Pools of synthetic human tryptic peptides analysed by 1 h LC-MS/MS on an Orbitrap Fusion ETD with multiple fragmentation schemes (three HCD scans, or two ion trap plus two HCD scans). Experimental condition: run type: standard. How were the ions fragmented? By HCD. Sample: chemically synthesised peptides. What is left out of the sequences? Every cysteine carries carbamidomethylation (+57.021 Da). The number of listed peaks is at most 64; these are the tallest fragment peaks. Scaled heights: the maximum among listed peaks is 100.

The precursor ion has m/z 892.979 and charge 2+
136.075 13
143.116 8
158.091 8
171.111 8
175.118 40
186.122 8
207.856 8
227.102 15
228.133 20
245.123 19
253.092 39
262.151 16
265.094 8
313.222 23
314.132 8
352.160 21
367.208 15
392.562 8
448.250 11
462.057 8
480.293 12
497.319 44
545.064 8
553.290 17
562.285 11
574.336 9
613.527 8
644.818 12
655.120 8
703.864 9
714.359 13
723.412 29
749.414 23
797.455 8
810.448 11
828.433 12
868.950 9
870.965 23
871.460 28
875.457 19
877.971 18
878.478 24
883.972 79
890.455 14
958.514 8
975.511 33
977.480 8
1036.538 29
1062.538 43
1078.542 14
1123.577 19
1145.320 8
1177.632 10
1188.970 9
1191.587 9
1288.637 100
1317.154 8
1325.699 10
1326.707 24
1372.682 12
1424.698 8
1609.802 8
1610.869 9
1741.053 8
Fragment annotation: 1288.637: y12, 883.972: precursor-18^2+, 497.319: b5, 1062.538: y10, 175.118: y1, 975.511: y9, 723.412: b7, 1036.538: b10, 749.414: y7, 228.133: b3, 1123.577: b11, 245.123: y2-17, 553.290: b11-18^2+, 262.151: y2, 227.102: internal PE, 714.359: y13-17^2+, 480.293: b5-17, 644.818: y12^2+, 810.448: b8, 562.285: b11^2+, 448.250: y4, 1191.587: y11, 703.864: b14-18^2+, 158.091: y1-17, 171.111: b2, 143.116: a2, 314.132: internal PES
Likeliest peptide: LGGLRPESPESLTSVSR - very strong
PTMs: none; Elemental formula: C75H129N23O27; Calculated mass: 1783.9428 Da; Residues the ladder does not order: L1-G2, L4-R5, P9-E10, L12-T13, S14-V15